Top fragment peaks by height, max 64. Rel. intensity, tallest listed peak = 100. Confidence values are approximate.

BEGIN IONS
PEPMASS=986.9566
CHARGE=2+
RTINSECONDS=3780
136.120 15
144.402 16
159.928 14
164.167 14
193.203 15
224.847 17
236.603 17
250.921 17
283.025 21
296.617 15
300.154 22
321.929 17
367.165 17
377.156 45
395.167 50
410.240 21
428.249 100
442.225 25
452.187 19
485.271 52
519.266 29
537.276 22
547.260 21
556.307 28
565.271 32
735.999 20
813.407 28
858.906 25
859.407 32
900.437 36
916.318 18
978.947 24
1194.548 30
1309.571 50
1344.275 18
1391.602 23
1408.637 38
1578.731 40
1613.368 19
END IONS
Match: EQHGIVDYMSEQAGPPSK [99%]
PTMs: none
Molecular formula: C84H129N23O30S
Calculated monoisotopic mass: 1971.8996 Da
Share of listed intensity explained: 60%
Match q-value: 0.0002
Precursor neutral mass: 1971.899 Da
Annotation:
377.16	b3-H2O
395.17	b3
410.24	y4-H2O
428.25	y4
452.19	b4
485.27	y5
537.28	a5
547.26	b5-H2O
556.31	y6
565.27	b5
813.41	y8
900.44	y9
1194.55	y11
1309.57	y12
1391.60	y13-NH3
1408.64	y13
1578.73	y15

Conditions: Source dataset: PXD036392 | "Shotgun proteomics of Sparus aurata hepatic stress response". Species of origin: Sparus aurata. The sample was digested using trypsin. For these measurements the instrument was Q Exactive.